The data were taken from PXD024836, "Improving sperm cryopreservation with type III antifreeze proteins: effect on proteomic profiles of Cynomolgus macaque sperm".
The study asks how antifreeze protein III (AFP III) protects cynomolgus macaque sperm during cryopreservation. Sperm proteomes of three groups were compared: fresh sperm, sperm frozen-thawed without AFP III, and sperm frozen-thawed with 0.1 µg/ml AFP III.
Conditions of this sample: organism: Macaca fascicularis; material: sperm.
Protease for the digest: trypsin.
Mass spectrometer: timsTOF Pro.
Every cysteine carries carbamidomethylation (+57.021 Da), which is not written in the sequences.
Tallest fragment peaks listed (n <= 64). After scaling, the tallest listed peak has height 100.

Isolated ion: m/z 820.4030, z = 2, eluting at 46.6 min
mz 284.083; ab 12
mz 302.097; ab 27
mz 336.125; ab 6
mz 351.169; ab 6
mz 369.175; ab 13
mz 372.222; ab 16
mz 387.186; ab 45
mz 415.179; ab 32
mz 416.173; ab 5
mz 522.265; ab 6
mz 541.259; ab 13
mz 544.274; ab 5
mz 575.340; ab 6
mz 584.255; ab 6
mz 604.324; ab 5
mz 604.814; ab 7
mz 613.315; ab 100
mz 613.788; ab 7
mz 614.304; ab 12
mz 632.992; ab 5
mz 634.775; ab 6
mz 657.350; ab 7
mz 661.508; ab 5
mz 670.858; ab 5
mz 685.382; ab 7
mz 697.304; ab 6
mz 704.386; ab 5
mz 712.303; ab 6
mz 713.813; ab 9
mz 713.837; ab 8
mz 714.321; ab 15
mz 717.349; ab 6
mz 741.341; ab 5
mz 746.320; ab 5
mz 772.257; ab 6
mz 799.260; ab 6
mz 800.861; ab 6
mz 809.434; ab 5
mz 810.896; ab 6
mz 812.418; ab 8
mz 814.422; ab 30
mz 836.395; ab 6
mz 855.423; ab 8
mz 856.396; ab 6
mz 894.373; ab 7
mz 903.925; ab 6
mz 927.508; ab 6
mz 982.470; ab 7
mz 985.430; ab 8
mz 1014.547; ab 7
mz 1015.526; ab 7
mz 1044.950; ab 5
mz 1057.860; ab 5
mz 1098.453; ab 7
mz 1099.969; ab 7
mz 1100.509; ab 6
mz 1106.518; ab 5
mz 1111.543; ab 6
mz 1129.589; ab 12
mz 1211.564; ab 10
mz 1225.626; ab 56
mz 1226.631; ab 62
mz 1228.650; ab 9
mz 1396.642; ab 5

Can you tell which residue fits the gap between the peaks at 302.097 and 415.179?
Spacing 113.082 -> leucine or isoleucine (L/I), residue mass 113.084.

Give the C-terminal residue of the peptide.
Lysine [K].

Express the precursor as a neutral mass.
The m/z less the proton mass (1.00728), all multiplied by 2, is 1638.791 Da.

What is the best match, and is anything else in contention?
EGDIPNSLEEAIQPK
Confidence in the match: 99%

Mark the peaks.
m/z 613.315: y11++
m/z 1226.631: y11 iso1
m/z 1225.626: y11
m/z 387.186: a4
m/z 415.179: b4
m/z 814.422: y7
m/z 302.097: b3
m/z 372.222: y3
m/z 541.259: int(PNSLE)
m/z 284.083: b3-H2O
m/z 685.382: y6
m/z 1014.547: y9
m/z 604.814: y11-NH3++
m/z 927.508: y8
m/z 1111.543: y10-NH3
m/z 604.324: y11-H2O++
m/z 1396.642: b13

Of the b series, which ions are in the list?
b3, b4 and b13.

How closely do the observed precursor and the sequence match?
The deviation from the calculated m/z of 820.4123 is -11.4 ppm.